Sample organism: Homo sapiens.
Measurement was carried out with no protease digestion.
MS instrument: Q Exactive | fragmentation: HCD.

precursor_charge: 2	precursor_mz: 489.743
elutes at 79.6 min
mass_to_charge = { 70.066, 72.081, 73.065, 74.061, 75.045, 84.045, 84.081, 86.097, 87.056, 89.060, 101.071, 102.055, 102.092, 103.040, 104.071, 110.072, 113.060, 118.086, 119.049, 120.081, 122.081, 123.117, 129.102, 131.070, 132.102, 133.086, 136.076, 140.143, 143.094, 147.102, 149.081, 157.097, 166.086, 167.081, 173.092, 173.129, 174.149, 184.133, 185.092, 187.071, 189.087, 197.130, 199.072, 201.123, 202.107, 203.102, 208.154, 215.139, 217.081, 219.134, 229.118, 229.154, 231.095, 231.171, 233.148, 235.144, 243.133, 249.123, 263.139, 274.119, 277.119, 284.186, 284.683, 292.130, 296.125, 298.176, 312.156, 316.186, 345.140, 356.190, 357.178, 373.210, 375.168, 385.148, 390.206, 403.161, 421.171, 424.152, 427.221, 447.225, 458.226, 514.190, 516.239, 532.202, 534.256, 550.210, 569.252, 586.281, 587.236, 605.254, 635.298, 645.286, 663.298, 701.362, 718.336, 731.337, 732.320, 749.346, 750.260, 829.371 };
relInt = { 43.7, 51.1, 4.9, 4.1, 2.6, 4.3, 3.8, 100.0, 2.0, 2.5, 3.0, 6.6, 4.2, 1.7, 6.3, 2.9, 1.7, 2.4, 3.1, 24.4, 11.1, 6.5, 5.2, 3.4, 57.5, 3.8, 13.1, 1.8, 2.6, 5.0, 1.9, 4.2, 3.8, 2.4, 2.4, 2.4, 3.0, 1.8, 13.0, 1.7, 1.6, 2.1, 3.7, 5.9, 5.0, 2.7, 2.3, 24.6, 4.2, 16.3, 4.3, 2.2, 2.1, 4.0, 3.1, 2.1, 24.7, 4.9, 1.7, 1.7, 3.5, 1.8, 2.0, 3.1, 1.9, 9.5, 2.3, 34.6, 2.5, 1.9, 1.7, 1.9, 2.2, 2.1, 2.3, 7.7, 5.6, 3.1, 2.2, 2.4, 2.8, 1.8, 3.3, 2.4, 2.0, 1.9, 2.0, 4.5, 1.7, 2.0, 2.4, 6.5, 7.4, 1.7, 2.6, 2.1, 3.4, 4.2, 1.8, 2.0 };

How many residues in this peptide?
Residue count: 9.

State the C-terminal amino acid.
Leucine or isoleucine (L/I).

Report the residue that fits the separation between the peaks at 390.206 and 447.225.
The spacing of 57.019 matches glycine (G), whose residue mass is 57.021.

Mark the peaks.
mz,ion
132.102,y1 +L
219.134,y2 +S
316.186,y3 +P
243.133,b2 +LE
390.206,b3 +F
447.225,b4 +G
534.256,b5 +S
663.298,b6 +E
201.123,y2-H2O
298.176,y3-H2O
427.221,y4-H2O
718.336,y7-H2O
645.286,b6-H2O
829.371,b8-H2O
215.139,a2
157.097,internal PS-CO
167.081,internal PS-H2O
185.092,internal PS
189.087,internal SE-CO
199.072,internal SE-H2O
217.081,internal SE
249.123,internal EF-CO
274.119,internal FGS-H2O
277.119,internal EF
292.130,internal FGS
421.171,internal EFGS
70.066,imm P
84.045,imm E-H2O
86.097,imm L/I
102.055,imm E
120.081,imm F

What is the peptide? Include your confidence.
LEFGSEPSL
Chance of being right: 0.99

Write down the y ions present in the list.
y1, y2 and y3.

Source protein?
Ubiquitin-associated protein 2 (UBAP2, Q5T6F2), residues 539 to 547.

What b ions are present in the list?
b2, b3, b4, b5 and b6.

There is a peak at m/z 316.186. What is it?
The identity of the m/z 316.186 peak is y3: the last 3 residues (PSL), charge 1+.